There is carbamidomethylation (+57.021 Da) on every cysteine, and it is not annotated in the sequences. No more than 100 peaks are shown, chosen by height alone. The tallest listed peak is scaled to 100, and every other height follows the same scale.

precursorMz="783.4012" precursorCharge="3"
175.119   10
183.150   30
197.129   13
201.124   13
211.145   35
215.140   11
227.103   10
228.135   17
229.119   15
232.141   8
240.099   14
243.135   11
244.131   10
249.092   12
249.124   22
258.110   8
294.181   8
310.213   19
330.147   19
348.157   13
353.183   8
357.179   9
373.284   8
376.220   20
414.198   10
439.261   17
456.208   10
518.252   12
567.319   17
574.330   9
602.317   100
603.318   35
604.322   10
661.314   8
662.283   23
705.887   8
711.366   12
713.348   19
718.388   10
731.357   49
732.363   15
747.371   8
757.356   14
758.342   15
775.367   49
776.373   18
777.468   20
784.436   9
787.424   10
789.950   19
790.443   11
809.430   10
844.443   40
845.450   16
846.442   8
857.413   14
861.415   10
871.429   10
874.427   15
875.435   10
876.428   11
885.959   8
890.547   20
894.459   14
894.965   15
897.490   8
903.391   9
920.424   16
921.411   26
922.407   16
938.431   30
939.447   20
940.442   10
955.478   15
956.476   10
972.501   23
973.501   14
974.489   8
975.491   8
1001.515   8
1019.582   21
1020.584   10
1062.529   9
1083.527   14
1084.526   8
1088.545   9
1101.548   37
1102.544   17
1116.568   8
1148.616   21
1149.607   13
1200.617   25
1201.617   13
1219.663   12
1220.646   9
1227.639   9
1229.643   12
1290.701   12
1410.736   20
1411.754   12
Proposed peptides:
1. TM[Oxidation]LGENLYPLVEQLEPESAAK | probable, 90%
Error: +8.5 ppm | Observed mass: 2347.182 Da | Order not fixed by the main ion series: T1-M2, L3-N6, P9-L10, P16-E17, S18-K21
Identified fragments: 602.32: y6, 731.36: y7, 775.37: b7, 844.44: y8, 1101.55: y10, 603.32: y6 M+1, 211.15: PL internal, 938.43: b8, 183.15: PL-CO internal, 921.41: b8-NH3, 1200.62: y11, 972.50: y9, 662.28: b6, 376.22: y4, 1410.74: y13, 713.35: y7-H2O, 310.21: PLV internal, 776.37: b7 M+1, 1102.54: y10 M+1, 567.32: PLVEQ internal, 228.14: NL internal, 845.45: y8 M+1, 920.42: b8-H2O, 922.41: b8-NH3 M+1, 758.34: b7-NH3, 732.36: y7 M+1, 229.12: VE internal, 955.48: y9-NH3, 874.43: b8-CH4SO, 240.10: EQ-H2O internal, 1083.53: y10-H2O, 757.36: b7-H2O, 973.50: y9 M+1, 1201.62: y11 M+1, 201.12: y2-NH3, 711.37: b7-CH4SO, 1229.64: b11-H2O, 249.09: b2, 243.14: LE internal, 215.14: LE-CO internal, 787.42: y14 2+, 604.32: y6 M+2, 414.20: LGEN internal, 227.10: EP internal, 956.48: y9-NH3 M+1, 244.13: y5-H2O 2+, 456.21: PESAA internal, 875.44: b8-CH4SO M+1, 357.18: y7-H2O 2+, 258.11: EQ internal, 1084.53: y10-H2O M+1, 705.89: y13 2+, 747.37: a7
Apparently also in the isolation window: EFAAEEISSMVLIK, 2+, precursor 783.91. Ions: 348.16: b3, 373.28: y3, 1019.58: y9, 1219.66: y11, 1290.70: y12

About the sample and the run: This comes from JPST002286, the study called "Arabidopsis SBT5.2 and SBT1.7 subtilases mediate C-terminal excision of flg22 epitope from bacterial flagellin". Experimental condition: organism: Arabidopsis thaliana; strain: Columbia; material: submerged culture medium; genotype: wild type; medium: B5 liquid medium with 1% sucrose; extract: Lys-C/trypsin digest. Digestion was done with trypsin. MS/MS on Q Exactive, fragmentation by HCD.